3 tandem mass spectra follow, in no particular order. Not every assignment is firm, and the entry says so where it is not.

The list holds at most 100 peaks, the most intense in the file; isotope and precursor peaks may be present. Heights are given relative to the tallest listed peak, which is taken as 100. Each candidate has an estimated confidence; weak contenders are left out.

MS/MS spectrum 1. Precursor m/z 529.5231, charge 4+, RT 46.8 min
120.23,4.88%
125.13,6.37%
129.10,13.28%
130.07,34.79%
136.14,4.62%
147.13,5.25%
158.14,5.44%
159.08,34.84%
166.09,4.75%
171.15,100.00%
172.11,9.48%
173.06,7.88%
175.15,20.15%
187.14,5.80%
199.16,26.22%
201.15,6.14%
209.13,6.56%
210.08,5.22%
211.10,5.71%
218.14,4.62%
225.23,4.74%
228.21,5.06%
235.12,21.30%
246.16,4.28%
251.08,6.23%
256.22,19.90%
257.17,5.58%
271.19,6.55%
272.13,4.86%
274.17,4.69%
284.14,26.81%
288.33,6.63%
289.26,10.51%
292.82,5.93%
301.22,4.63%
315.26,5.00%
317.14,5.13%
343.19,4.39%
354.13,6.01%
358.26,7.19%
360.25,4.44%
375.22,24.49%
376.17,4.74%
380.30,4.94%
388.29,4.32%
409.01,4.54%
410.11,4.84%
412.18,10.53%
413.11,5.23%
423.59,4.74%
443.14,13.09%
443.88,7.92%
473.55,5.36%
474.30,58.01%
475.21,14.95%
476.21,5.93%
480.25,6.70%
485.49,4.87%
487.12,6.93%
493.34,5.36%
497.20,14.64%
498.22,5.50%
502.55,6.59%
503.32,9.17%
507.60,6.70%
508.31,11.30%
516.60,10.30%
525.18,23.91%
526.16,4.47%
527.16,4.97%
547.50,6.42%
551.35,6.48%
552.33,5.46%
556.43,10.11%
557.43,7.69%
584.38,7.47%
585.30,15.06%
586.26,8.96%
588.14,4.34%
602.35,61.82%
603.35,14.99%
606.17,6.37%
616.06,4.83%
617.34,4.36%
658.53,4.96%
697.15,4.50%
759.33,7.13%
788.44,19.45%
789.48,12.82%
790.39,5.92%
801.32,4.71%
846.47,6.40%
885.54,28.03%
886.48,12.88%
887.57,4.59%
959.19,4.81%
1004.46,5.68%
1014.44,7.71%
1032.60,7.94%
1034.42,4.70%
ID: VVGGCVAHPHSWPWQVSLR
Match probability: 99%
Competing matches: -
Theoretical neutral mass: 2114.0632 Da
Bonds covered: 8 of 18
Neutral mass: 2114.063 Da
Ions assigned:
- y1, 175.15
- y3, 375.22
- y4, 474.30
- y5, 602.35
- y6, 788.44
- y7, 885.54
- b2, 199.16
- b3, 256.22
- y1-NH3, 158.14
- y2-NH3, 271.19
- y3-NH3, 358.26
- y5-H2O, 584.38
- y5-NH3, 585.30
- b6-H2O, 497.20
- a2, 171.15
- a3, 228.21
- precursor-H2O(4+), 525.18
- Imm-W, 159.08
- y3 iso1, 376.17
- y4 iso1, 475.21
- b6-H2O iso1, 498.22
- y5 iso1, 603.35
- y6 iso1, 789.48
- y7 iso1, 886.48

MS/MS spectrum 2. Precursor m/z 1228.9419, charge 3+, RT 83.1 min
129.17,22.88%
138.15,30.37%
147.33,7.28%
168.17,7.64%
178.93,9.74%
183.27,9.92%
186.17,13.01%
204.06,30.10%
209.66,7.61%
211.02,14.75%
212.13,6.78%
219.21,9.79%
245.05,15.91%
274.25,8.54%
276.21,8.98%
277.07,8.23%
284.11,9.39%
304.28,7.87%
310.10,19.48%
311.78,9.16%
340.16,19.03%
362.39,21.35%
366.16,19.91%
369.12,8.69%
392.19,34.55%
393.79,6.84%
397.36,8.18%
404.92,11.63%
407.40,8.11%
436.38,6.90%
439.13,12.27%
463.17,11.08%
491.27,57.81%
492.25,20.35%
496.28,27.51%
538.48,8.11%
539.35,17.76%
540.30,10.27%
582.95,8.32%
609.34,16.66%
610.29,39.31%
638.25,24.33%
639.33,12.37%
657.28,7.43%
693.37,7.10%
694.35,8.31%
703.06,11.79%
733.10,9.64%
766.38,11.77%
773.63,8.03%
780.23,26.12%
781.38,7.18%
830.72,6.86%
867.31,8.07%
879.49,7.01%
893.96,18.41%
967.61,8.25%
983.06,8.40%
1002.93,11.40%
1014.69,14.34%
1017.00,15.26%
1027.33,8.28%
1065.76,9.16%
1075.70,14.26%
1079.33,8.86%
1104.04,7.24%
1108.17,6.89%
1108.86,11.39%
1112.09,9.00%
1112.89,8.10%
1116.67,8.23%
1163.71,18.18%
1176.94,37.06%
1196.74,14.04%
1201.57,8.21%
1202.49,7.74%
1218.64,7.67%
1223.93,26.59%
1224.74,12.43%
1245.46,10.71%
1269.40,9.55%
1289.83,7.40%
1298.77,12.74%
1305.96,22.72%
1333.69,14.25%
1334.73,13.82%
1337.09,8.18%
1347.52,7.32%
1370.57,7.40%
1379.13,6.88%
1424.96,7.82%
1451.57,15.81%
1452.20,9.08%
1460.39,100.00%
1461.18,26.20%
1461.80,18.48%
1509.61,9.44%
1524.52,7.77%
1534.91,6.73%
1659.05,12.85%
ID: VFDEFKPLVEEPQNLIKQNC[Carbamidomethyl]ELFEQ[Deamidated]LGEYK
Match probability: 90%
Competing matches: -
Theoretical neutral mass: 3683.8069 Da
Bonds covered: 12 of 29
Neutral mass: 3683.804 Da
Ions assigned:
- y1, 147.33
- y2, 310.10
- y3, 439.13
- y4, 496.28
- y5, 609.34
- y7, 867.31
- y19(2+), 1176.94
- y21(2+), 1305.96
- y24(2+), 1460.39
- y25(2+), 1524.52
- y26(3+), 1065.76
- y27(3+), 1108.86
- b4, 491.27
- b5, 638.25
- b6, 766.38
- b9, 1075.70
- b9(2+), 538.48
- b11, 1333.69
- y1-H2O, 129.17
- a2, 219.21
- a5, 610.29
- b4 iso1, 492.25
- b5 iso1, 639.33
- b11 iso1, 1334.73

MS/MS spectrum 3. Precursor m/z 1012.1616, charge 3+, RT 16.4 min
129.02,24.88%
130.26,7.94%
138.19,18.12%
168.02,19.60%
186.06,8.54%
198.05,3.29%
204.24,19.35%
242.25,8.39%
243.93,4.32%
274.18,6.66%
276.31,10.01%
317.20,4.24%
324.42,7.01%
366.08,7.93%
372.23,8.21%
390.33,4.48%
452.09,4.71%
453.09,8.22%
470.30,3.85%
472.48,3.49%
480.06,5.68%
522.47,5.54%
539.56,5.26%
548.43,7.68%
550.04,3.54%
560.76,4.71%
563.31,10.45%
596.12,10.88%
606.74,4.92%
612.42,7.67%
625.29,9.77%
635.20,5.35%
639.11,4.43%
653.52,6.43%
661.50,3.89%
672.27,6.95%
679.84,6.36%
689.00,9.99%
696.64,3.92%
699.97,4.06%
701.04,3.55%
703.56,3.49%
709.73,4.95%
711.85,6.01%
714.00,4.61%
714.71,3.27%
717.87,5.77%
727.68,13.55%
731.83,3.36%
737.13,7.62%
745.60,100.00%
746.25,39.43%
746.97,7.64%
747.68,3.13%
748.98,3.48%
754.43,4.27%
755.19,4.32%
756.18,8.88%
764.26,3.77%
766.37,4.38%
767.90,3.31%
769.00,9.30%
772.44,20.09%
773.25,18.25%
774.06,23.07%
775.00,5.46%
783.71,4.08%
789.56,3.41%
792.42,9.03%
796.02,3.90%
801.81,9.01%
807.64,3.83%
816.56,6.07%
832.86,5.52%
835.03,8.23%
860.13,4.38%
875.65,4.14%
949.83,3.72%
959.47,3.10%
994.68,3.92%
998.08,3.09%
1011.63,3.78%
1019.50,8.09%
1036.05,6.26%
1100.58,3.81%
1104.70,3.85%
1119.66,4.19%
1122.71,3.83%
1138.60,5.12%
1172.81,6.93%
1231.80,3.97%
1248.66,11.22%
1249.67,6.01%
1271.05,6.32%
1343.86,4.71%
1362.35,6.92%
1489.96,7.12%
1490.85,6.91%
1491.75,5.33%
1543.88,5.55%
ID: no confident match
Neutral mass: 3033.463 Da

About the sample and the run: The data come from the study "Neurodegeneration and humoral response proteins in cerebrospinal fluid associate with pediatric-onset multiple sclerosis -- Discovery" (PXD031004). The material is from Homo sapiens. Protein digestion was performed with trypsin. Instrument used: Orbitrap Fusion. Fragment tolerance: 0.5 m/z.